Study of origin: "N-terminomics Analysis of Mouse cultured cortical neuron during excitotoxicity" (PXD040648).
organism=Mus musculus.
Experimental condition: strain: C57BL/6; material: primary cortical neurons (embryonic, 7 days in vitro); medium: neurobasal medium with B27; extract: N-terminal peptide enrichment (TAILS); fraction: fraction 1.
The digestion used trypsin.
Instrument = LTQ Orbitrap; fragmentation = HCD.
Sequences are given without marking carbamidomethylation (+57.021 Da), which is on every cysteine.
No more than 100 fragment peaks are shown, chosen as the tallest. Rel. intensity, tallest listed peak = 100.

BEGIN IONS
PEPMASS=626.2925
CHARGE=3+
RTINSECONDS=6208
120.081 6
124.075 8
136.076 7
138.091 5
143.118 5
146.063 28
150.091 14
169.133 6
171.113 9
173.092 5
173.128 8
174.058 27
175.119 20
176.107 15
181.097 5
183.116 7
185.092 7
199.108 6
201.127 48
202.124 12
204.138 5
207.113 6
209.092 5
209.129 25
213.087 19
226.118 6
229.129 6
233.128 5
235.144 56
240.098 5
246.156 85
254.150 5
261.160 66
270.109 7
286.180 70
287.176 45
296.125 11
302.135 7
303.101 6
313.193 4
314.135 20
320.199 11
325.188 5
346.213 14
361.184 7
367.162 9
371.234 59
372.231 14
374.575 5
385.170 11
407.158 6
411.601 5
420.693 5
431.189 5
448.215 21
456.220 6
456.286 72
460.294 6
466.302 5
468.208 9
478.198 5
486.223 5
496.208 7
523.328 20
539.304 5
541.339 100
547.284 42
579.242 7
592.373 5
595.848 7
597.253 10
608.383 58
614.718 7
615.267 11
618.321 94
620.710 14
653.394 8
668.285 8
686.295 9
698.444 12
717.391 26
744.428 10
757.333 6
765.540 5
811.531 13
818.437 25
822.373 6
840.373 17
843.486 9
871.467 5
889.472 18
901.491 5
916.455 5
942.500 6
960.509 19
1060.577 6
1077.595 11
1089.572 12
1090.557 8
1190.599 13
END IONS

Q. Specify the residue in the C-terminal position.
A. R, that is, arginine.

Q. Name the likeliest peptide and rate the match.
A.
1. (ac)-MEPDTATEAATVAVSDAR (99%)

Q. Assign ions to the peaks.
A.
a(1): 146.06
b(1): 174.06
y(1): 175.12
y(3) 2+: 181.10
y(2)-NH3: 229.13
y(2): 246.16
internal PDT-H2O: 296.13
internal ATE: 302.14
b(2): 303.10
internal PDT: 314.14
y(3): 361.18
internal PDTA: 385.17
y(4)-NH3: 431.19
y(4): 448.22
internal PDTAT: 486.22
y(5): 547.28
internal PDTATE: 615.27
y(6): 618.32
y(7): 717.39
y(8): 818.44
y(9)-H2O: 871.47
y(9): 889.47
y(10)-H2O: 942.50
y(10): 960.51
y(12): 1190.60